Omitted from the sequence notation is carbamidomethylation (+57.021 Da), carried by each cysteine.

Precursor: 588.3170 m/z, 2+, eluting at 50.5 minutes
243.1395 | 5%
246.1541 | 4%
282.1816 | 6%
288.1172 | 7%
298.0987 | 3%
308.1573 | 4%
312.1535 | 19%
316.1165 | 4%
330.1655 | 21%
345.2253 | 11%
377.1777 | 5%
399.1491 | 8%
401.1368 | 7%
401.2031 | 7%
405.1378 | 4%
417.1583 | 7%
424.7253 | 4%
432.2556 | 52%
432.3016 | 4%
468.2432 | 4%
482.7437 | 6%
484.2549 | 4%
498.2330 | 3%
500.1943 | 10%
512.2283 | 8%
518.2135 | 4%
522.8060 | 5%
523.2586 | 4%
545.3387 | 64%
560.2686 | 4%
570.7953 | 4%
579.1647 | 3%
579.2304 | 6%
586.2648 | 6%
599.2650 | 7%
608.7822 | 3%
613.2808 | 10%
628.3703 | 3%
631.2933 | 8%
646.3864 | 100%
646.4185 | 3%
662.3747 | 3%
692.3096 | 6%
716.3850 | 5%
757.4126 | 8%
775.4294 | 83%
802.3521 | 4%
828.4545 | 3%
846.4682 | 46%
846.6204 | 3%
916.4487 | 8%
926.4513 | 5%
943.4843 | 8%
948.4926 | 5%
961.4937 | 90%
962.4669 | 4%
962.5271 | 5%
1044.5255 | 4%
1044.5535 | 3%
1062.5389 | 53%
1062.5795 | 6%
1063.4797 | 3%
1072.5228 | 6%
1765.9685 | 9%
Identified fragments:
y2+ 246.15
TDA internal 288.12
b3-H2O+ 312.15
b3+ 330.17
y3+ 345.23
b4+ 401.20
TDAE internal 417.16
y4+ 432.26
b5-H2O+ 512.23
y10-NH3++ 523.26
y5+ 545.34
b6-H2O+ 613.28
y6-H2O+ 628.37
b6+ 631.29
y6+ 646.39
y7-H2O+ 757.41
y7+ 775.43
y8-H2O+ 828.45
y8+ 846.47
y9-H2O+ 943.48
y9+ 961.49
y10-H2O+ 1044.53
y10+ 1062.54
Top hit: ITDAETLSVAR
Match probability: 0.99
Lower-ranked matches: none
Chemical formula: C49H86N14O19 | Theoretical neutral mass: 1174.6194 Da | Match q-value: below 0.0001 | Organism: Schizosaccharomyces pombe | Precursor neutral mass: 1174.619 Da | Residues the ladder does not order: A10-R11

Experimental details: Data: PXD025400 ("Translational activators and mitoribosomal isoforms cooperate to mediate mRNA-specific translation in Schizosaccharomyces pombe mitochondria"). The sample was prepared from Schizosaccharomyces pombe 927. The study identifies translational activators (Cbp7, Cbp8) and partners controlling Cytb and Cox1 synthesis in fission yeast mitochondria. cMyc-tagged Cbp7, Mrh5 and Ppr4 were immunoprecipitated from mitochondrial extracts, with an untagged wild type as control, and co-purifying proteins were identified by LC-MS/MS. The sample: material: mitochondria; extract: anti-cMyc immunoprecipitate. Enzyme: trypsin. Instrument for these spectra: timsTOF Pro.